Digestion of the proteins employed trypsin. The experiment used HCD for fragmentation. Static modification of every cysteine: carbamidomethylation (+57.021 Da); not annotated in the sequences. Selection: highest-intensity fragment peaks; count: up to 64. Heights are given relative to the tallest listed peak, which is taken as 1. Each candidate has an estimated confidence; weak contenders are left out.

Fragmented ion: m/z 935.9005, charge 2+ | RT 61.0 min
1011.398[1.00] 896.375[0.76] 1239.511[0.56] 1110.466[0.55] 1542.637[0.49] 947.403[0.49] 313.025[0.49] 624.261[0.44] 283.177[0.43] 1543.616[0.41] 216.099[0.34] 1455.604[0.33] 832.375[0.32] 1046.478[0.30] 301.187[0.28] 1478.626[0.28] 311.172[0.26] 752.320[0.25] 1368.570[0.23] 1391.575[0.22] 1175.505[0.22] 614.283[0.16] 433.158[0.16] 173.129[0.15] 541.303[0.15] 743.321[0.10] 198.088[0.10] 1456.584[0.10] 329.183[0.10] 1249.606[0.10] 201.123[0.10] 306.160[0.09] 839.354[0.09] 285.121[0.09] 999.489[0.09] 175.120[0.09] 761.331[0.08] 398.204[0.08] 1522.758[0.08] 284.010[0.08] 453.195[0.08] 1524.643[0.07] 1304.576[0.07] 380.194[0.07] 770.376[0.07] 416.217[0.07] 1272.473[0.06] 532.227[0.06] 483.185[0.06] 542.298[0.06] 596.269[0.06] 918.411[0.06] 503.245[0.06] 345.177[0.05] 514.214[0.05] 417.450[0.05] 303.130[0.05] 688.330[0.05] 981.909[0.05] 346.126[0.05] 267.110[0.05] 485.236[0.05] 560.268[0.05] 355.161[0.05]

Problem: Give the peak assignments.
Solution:
175.120 → y1
306.160 → y2
453.195 → y3
624.261 → y5
752.320 → y6
839.354 → y7
896.375 → y8
1011.398 → y9
1110.466 → y10
1239.511 → y11
1368.570 → y12
1455.604 → y13
1542.637 → y14
216.099 → b3
329.183 → b4
416.217 → b5
503.245 → b6
761.331 → b8
1304.576 → b14
832.375 → y8-CH4SO
947.403 → y9-CH4SO
1046.478 → y10-CH4SO
1478.626 → y14-CH4SO
198.088 → b3-H2O
311.172 → b4-H2O
398.204 → b5-H2O
485.236 → b6-H2O
614.283 → b7-H2O
743.321 → b8-H2O
301.187 → a4
173.129 → int. SI-CO
201.123 → int. SI
345.177 → int. GSIS
346.126 → int. SEE
433.158 → int. SSEE

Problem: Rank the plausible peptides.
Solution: AGSISSEEVDGSQGNM[Oxidation]MR [good]; alternatively AGSISSEEVDGSQGNMM[Oxidation]R [speculative]
Positional isomers that this scan does not fully resolve.

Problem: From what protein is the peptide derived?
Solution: Biorientation of chromosomes in cell division protein 1-like 1 (BOD1L1, Q8NFC6), residues 1699 to 1716.

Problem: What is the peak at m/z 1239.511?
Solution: It is y11 at m/z 1239.511: the last 11 residues (EVDGSQGNMMR), charge 1+.